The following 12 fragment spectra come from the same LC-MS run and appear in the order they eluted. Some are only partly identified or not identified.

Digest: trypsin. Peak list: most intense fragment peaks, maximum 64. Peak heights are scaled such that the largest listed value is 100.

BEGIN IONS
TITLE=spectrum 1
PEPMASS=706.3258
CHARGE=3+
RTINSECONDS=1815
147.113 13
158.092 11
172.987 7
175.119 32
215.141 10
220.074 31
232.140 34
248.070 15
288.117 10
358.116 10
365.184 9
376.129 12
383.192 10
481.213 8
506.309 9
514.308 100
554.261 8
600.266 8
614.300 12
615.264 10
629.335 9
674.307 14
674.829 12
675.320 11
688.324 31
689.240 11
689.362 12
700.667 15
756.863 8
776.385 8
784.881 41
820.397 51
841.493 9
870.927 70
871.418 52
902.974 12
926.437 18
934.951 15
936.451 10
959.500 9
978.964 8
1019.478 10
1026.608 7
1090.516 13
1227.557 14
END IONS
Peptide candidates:
#1 C(+57.02)SQTAGNVAHAENFDPNKR picked at isotope +1: 99%
Marked peaks: 514.308 [y4]; 870.927 [y16^2+]; 820.397 [y15^2+]; 784.881 [y14^2+]; 175.119 [y1]; 220.074 [a2]; 926.437 [y17-NH3^2+]; 934.951 [y17^2+]; 248.070 [b2]; 1090.516 [y9]; 376.129 [b3]; 614.300 [y10^2+]; 158.092 [y1-NH3]; 358.116 [b3-H2O]; 1019.478 [y8]; 629.335 [y5]

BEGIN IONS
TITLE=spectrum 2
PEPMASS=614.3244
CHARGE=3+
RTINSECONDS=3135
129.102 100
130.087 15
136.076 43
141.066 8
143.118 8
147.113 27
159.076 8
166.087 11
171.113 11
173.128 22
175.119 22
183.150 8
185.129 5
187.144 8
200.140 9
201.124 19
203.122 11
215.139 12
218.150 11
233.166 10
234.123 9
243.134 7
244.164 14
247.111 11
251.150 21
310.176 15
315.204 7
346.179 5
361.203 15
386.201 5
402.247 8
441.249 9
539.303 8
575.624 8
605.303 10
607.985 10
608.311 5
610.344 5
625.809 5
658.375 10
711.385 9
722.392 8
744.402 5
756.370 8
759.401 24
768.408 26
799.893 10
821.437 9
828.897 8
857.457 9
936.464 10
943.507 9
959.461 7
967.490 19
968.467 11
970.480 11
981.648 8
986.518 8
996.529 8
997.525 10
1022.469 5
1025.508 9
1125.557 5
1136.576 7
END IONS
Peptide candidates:
#1 LHTNVHSIDYPTLEAK picked at isotope +3: 90%
Marked peaks: 129.102 [y1-H2O]; 136.076 [Imm-Y]; 147.113 [y1]; 251.150 [b2]; 201.124 [y2-NH3]; 130.087 [y1-NH3]; 218.150 [y2]; 936.464 [y8]; 658.375 [y6]; 200.140 [y2-H2O]; 821.437 [y7]; 575.624 [y15^3+]; 1136.576 [y10]; 386.201 [b7-H2O^2+]

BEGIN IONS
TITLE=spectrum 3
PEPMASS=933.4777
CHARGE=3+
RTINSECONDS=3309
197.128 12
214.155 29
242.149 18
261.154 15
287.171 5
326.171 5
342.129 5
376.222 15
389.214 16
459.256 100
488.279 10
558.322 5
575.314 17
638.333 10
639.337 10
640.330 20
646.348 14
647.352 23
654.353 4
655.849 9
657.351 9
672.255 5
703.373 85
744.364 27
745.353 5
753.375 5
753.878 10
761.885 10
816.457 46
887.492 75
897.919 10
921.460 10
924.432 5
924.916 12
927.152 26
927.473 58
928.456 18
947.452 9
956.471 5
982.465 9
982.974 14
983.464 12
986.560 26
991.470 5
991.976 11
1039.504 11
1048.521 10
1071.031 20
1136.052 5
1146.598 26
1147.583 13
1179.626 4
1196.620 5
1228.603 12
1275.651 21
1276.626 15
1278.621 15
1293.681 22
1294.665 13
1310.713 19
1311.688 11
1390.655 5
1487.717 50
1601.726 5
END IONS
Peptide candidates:
#1 QLTGKEPSKNLNPDEC(+57.02)VALGASVQGGK picked at isotope +1: 75%
#2 QLTGKEPSKN(+0.98)LNPDEC(+57.02)VALGASVQGGK: 15%
#3 QLTGKEPSKNLN(+0.98)PDEC(+57.02)VALGASVQGGK: 10%
Marked peaks (best match): 703.373 [y8]; 887.492 [y10]; 927.473 [parent-NH3^3+]; 1487.717 [y15]; 816.457 [y9]; 214.155 [a2]; 744.364 [y15^2+]; 986.560 [y11]; 1146.598 [y12]; 927.152 [parent-H2O^3+]; 647.352 [b12-NH3^2+]; 1293.681 [b12-NH3]; 1275.651 [y13]; 1071.031 [y21^2+]; 640.330 [b6-NH3]; 1310.713 [b12]; 242.149 [b2]; 575.314 [y6]; 389.214 [y4]; 261.154 [y3]; 1278.621 [y25^2+]; 646.348 [y7]; 982.974 [b18-NH3^2+]; 991.976 [b18^2+ isotope]; 1039.504 [b19-NH3^2+]; 639.337 [b6-H2O]; 488.279 [y5]; 753.878 [b14-NH3^2+ isotope]; 638.333 [y13^2+]; 897.919 [b16-NH3^2+]; 761.885 [b14^2+]; 982.465 [b18-H2O^2+]; 655.849 [b12^2+]; 657.351 [b6]; 947.452 [b17-NH3^2+]; 991.470 [b18^2+]; 287.171 [TGK internal]; 1390.655 [y14]; 342.129 [PDE internal]; 753.375 [b14-NH3^2+]; 326.171 [b3-NH3]; 654.353 [PSKNLN internal]; 1179.626 [b11-NH3]

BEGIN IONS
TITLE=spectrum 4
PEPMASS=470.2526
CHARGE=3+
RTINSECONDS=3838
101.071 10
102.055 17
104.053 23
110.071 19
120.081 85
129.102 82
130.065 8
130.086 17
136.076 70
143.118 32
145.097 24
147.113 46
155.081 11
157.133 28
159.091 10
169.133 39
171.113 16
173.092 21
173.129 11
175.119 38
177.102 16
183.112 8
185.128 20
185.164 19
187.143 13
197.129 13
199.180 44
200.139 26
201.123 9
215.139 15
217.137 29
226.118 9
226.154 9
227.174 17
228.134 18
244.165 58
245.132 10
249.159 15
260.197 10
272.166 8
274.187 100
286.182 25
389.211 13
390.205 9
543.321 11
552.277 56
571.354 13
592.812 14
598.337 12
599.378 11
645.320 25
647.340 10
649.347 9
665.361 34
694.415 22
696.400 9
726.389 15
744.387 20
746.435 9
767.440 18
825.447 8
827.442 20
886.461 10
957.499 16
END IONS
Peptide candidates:
#1 SSKLNN(+0.98)VLYDVR: 55%
#2 SSKLN(+0.98)NVLYDVR: 35%
#3 SSKLDNVLYDVR: 5%
Marked peaks (best match): 274.187 [y2]; 136.076 [Imm-Y]; 552.277 [y4]; 175.119 [y1]; 665.361 [y5]; 645.320 [b6]; 744.387 [b7]; 389.211 [y3]

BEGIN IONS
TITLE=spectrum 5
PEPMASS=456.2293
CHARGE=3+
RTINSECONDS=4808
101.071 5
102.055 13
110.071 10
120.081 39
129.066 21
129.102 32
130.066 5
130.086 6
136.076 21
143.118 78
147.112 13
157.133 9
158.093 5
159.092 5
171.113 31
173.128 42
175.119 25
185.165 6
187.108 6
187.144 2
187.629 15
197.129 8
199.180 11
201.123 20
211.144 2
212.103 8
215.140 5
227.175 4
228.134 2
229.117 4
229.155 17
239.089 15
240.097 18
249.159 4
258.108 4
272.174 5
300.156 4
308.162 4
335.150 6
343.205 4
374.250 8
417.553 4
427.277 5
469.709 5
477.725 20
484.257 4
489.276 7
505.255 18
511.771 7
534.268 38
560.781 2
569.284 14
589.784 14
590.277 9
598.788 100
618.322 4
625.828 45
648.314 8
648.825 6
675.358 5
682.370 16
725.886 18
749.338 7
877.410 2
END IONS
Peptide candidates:
#1 AVELGAEGIGLC(+57.02)R + a sodium ion in place of a proton (+21.982 Da) (site open): 90%
Marked peaks: 598.788 [y11^2+]; 143.118 [a2]; 534.268 [y10^2+]; 171.113 [b2]; 175.119 [y1]; 129.066 [GA internal]; 477.725 [y9^2+]; 201.123 [VE-CO internal]; 505.255 [y4]; 589.784 [y11-H2O^2+]; 102.055 [Imm-E]; 590.277 [y11-NH3^2+]; 749.338 [b8]; 335.150 [y2]; 101.071 [GA-CO internal]; 675.358 [y6]; 158.093 [y1-NH3]; 300.156 [b3]; 229.117 [VE internal]; 228.134 [GIG internal]

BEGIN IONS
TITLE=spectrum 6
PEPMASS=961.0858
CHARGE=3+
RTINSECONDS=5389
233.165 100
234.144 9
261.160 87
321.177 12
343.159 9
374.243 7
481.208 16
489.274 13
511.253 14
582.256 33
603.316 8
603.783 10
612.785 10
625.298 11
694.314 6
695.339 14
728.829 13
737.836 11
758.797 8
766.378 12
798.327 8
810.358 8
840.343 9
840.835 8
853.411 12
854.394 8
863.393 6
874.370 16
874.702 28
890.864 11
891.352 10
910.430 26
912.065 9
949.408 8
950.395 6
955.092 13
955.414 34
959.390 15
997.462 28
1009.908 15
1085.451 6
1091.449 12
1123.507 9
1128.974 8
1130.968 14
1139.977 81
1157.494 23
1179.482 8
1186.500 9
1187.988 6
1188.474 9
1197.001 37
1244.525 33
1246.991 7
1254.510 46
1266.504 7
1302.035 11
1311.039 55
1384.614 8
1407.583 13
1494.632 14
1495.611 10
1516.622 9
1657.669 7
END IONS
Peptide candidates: none found

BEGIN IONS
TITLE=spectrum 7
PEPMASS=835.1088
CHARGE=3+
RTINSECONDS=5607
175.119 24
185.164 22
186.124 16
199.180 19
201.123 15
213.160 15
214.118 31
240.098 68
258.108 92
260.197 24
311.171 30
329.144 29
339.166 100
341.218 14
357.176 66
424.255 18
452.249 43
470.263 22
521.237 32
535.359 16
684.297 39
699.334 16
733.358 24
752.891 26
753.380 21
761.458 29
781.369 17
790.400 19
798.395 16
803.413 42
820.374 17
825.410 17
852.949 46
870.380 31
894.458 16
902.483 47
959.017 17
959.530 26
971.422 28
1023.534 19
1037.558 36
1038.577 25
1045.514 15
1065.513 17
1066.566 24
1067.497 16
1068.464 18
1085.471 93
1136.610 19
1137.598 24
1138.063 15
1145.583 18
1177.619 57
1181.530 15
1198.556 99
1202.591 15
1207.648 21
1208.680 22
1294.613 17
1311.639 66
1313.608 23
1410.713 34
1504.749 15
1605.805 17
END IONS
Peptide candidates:
#1 KVAAGAEYFQTQAVFEPEKFIK picked at isotope +2: 45%
#2 KVAAGAEYFQTQ(+0.98)AVFEPEKFIK picked at isotope +1: 5%
Marked peaks (best match): 1037.558 [y8]; 761.458 [y6]; 1137.598 [y20^2+]; 260.197 [y2]; 790.400 [b8]; 535.359 [y4]

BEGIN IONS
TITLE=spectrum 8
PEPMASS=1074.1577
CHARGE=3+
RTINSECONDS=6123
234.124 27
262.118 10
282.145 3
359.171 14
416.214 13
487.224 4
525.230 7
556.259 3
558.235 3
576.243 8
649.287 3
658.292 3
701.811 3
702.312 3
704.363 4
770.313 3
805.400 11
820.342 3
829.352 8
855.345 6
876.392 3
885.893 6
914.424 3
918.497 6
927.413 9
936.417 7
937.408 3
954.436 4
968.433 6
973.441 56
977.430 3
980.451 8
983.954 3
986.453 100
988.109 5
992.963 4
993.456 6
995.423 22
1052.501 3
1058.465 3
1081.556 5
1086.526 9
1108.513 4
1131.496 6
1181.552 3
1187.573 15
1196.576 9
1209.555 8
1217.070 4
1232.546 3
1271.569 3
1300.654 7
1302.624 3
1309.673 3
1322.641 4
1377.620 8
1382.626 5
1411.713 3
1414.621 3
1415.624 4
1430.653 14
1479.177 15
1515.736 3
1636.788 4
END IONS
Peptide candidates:
#1 SNTSGTTYGYVYSSDPETLDYITSNTGPTK picked at isotope +1: 90%
Marked peaks: 805.400 [y8]; 1196.576 [y11]; 918.497 [y9]; 1131.496 [b11]; 1081.556 [y10]; 1415.624 [y26^2+]; 704.363 [y7]; 954.436 [y18-H2O^2+]; 1636.788 [y15]; 1309.673 [y12]; 649.287 [b7]

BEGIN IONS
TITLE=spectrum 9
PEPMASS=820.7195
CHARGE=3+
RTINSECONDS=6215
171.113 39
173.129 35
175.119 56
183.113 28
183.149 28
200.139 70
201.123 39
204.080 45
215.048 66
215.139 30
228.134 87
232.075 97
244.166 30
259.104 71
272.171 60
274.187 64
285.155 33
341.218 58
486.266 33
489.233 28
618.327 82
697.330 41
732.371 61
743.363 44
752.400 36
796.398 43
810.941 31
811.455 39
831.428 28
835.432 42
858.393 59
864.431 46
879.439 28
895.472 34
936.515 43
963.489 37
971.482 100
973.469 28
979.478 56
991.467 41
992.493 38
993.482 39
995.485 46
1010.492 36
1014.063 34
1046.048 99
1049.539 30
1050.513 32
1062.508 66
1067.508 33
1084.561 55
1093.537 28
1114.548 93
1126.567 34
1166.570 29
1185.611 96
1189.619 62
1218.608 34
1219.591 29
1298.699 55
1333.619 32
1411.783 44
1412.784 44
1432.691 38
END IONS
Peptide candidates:
#1 AC(+57.02)PFDSIHVVDGVAC(+57.02)VNPLTC(+57.02)K picked at isotope +1: 90%
Marked peaks: 232.075 [b2]; 1114.548 [y20^2+]; 228.134 [GVA internal]; 618.327 [y5]; 1062.508 [y9]; 732.371 [y6]; 204.080 [a2]; 743.363 [y20^3+]; 697.330 [PFDSIH internal]; 991.467 [y8]; 1432.691 [y13]; 992.493 [y18^2+]; 1218.608 [y11]; 1333.619 [y12]; 831.428 [y7]; 973.469 [y8-H2O]

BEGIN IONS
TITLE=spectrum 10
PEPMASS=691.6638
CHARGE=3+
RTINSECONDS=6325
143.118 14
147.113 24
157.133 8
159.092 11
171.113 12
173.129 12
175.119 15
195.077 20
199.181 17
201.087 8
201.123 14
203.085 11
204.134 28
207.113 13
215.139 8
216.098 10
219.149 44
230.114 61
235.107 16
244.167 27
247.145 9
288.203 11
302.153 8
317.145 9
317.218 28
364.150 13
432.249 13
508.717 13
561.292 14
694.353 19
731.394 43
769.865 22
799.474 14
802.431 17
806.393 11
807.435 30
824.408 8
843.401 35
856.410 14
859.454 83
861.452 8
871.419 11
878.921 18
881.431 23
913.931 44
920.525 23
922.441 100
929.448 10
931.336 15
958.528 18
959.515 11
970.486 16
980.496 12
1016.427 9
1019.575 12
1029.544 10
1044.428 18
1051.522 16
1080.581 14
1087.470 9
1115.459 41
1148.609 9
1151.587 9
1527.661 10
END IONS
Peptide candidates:
#1 TQSAFSDDGLAVGAGLEDLGK plus a sodium ion in place of a proton (+21.982 Da), site not determined: 90%
Marked peaks: 922.441 [y19^2+]; 859.454 [y9]; 230.114 [b2]; 913.931 [y19-NH3^2+]; 731.394 [y7]; 1115.459 [b11]; 843.401 [y17^2+]; 317.218 [y3]; 204.134 [y2]; 147.113 [y1]; 769.865 [y16^2+]; 958.528 [y10]; 878.921 [y18^2+]; 1044.428 [b10]; 802.431 [y8]; 235.107 [FS internal]; 931.336 [b9]; 143.118 [GL-CO internal]; 561.292 [y5]; 432.249 [y4]; 207.113 [FS-CO internal]; 171.113 [GL internal]; 216.098 [QS internal]; 1029.544 [y11]; 1087.470 [a11]; 317.145 [b3]; 1016.427 [a10]

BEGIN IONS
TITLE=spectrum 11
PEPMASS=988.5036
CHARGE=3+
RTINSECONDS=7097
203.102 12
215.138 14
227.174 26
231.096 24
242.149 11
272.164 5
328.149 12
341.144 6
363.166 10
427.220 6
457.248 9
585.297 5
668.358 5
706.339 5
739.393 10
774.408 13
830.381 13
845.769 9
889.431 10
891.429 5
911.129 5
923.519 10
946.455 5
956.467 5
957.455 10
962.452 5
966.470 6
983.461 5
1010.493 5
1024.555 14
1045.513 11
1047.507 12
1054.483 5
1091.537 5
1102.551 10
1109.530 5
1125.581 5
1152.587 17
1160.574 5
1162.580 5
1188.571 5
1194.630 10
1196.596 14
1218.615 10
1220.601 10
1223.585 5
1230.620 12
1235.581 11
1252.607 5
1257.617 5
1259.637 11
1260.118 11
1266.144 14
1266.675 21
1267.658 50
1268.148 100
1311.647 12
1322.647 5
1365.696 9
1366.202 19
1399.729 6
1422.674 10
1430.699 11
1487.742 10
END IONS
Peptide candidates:
#1 TEPVPDQDELDQ(+0.98)LSKAAVTALASLYGTK picked at isotope +2: 50%
#2 TEPVPDQ(+0.98)DELDQLSKAAVTALASLYGTK picked at isotope +2: 40%
Marked peaks (best match): 1268.148 [y24^2+]; 231.096 [b2]; 1366.202 [y26^2+]; 1024.555 [y10]; 328.149 [b3]; 203.102 [a2]; 242.149 [AAV internal]; 1259.637 [y24-NH3^2+]; 1430.699 [y27^2+]; 923.519 [y9]; 739.393 [y7]; 427.220 [b4]; 341.144 [PDQ internal]; 668.358 [y6]; 911.129 [y26^3+]

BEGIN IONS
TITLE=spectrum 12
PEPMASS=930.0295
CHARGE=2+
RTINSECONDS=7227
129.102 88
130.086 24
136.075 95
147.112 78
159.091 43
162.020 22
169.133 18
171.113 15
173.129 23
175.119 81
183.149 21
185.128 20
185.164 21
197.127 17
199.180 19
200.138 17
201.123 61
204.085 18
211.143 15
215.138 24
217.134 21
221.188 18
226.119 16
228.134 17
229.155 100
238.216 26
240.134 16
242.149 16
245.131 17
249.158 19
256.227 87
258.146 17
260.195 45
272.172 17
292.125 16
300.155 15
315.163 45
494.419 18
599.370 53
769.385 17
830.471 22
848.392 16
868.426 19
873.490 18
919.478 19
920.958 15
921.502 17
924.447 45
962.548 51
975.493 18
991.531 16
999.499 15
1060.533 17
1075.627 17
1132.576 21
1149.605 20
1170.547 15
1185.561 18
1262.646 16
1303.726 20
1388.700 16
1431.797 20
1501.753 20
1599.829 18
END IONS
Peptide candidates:
#1 ISNIQDILPLLEEVLK, carrying a sodium ion in place of a proton (+21.982 Da) at an undetermined site: 90%
Marked peaks: 129.102 [y1-H2O]; 147.112 [y1]; 201.123 [b2]; 962.548 [y8]; 315.163 [b3]; 260.195 [y2]; 130.086 [y1-NH3]; 173.129 [a2]; 1303.726 [y11]; 1431.797 [y12]; 1599.829 [b14]; 873.490 [y15^2+]; 921.502 [parent-NH3^2+]; 1075.627 [y9]